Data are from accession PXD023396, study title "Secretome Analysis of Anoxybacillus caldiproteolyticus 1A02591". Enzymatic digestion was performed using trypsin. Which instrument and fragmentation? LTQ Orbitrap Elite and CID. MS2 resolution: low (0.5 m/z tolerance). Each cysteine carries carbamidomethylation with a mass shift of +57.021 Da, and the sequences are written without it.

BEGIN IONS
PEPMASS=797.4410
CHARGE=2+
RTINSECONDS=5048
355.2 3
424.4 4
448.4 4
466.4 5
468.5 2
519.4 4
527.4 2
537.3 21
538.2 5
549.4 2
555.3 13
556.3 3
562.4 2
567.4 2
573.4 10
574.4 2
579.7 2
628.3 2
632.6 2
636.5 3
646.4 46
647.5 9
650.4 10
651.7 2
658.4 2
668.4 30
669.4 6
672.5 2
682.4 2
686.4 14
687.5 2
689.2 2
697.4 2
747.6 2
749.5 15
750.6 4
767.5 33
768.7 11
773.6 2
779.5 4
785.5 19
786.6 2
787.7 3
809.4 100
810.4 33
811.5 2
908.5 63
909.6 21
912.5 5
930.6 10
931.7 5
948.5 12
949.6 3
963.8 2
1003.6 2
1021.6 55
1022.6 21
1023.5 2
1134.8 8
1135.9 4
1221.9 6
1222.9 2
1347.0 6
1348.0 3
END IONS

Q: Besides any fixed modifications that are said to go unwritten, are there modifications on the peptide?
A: No modifications to list.

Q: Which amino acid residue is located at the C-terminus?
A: Lysine (K)

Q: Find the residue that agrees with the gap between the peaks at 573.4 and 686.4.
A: The separation is 113.0, consistent with leucine or isoleucine (L/I) at residue mass 113.1.

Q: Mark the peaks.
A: 448.4 (y4); 549.4 (y5); 646.4 (y6); 809.4 (y7); 908.5 (y8); 1021.6 (y9); 1134.8 (y10); 697.4 (y13++); 573.4 (b6); 686.4 (b7); 785.5 (b8); 948.5 (b9); 628.3 (y6-H2O); 355.2 (b4-H2O); 555.3 (b6-H2O); 668.4 (b7-H2O); 767.5 (b8-H2O); 930.6 (b9-H2O); 556.3 (b6-H2O iso1); 574.4 (b6 iso1); 647.5 (y6 iso1); 669.4 (b7-H2O iso1); 687.5 (b7 iso1); 768.7 (b8-H2O iso1); 786.6 (b8 iso1); 810.4 (y7 iso1); 909.6 (y8 iso1); 931.7 (b9-H2O iso1); 949.6 (b9 iso1); 1022.6 (y9 iso1); 1135.9 (y10 iso1)

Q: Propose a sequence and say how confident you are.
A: SLTASLIVYPTAETK (confidence 99%)

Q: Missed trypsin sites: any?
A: Zero.